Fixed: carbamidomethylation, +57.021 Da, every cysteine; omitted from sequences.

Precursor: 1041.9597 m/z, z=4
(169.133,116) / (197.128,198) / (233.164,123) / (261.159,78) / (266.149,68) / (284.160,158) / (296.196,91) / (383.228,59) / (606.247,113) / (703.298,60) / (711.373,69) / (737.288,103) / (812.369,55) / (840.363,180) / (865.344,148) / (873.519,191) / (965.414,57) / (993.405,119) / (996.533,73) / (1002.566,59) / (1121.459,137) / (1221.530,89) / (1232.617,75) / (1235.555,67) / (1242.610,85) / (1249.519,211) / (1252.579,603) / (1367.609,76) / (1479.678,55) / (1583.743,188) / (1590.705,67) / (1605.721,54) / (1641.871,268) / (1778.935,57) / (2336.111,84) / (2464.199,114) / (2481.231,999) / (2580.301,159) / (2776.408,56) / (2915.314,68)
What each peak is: [(606.247, "b5"), (711.373, "y5"), (737.288, "b6"), (865.344, "b7"), (965.414, "a8"), (993.405, "b8"), (1121.459, "b9"), (1221.530, "a10"), (1235.555, "y10-NH3"), (1249.519, "b10"), (1252.579, "y10"), (1367.609, "y11"), (1590.705, "b13")]
Potential peptides:
- RGTMCMQQQQPMLSTQDFNMAAEIDPQNSDVYHHR, probability 0.90
Mods: only the fixed ones
Formula: C171H266N54O58S5
Monoisotopic mass: 4163.8129 Da
Explained intensity: 33%

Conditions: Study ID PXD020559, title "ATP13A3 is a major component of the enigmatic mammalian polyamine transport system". Sampled organism(s): Cricetulus griseus. Sample conditions: strain: CHO cells; material: cells; extract: membrane fraction. The peptides come from proteins digested with trypsin. Source instrument: Q Exactive HF. Fragment m/z values are singly charged equivalents where a charge could be assigned, and as recorded otherwise.